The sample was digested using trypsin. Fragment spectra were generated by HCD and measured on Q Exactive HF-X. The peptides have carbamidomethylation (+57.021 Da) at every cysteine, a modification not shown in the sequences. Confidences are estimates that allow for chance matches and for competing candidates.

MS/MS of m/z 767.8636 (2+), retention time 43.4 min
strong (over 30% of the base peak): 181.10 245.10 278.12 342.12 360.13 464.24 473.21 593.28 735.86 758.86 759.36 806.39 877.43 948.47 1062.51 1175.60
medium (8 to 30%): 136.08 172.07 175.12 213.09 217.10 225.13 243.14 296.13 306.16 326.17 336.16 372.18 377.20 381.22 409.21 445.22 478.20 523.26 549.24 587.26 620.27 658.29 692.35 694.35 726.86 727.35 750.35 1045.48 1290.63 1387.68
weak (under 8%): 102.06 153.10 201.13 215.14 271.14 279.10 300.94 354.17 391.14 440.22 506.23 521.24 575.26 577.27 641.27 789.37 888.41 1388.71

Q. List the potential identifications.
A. M(+15.99)PDLNAANVESAMR
How sure: confident

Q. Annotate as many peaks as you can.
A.
m/z 175.12: y(1)+
m/z 306.16: y(2)+
m/z 377.20: y(3)+
m/z 464.24: y(4)+
m/z 593.28: y(5)+
m/z 692.35: y(6)+
m/z 806.39: y(7)+
m/z 877.43: y(8)+
m/z 948.47: y(9)+
m/z 1062.51: y(10)+
m/z 1175.60: y(11)+
m/z 1290.63: y(12)+
m/z 1387.68: y(13)+
m/z 694.35: y(13)++
m/z 245.10: b(2)+
m/z 360.13: b(3)+
m/z 473.21: b(4)+
m/z 587.26: b(5)+
m/z 658.29: b(6)+
m/z 789.37: y(7)-NH3+
m/z 1045.48: y(10)-NH3+
m/z 181.10: b(2)-CH4SO+
m/z 296.13: b(3)-CH4SO+
m/z 342.12: b(3)-H2O+
m/z 523.26: b(5)-CH4SO+
m/z 641.27: b(6)-NH3+
m/z 217.10: a(2)+
m/z 445.22: a(4)+
m/z 735.86: precursor-CH4SO++
m/z 758.86: precursor-H2O++
m/z 213.09: int. PD
m/z 326.17: int. PDL
m/z 440.22: int. PDLN
m/z 102.06: immonium E
m/z 759.36: precursor-H2O++ isotope

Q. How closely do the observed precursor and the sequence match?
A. The computed m/z is 767.8531; the error is therefore +13.7 ppm.

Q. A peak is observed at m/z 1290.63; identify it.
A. m/z 1290.63 is y(12)+: the last 12 residues (DLNAANVESAMR), charge 1+.

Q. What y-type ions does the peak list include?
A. y1, y2, y3, y4, y5, y6, y7, y8, y9, y10, y11, y12 and y13.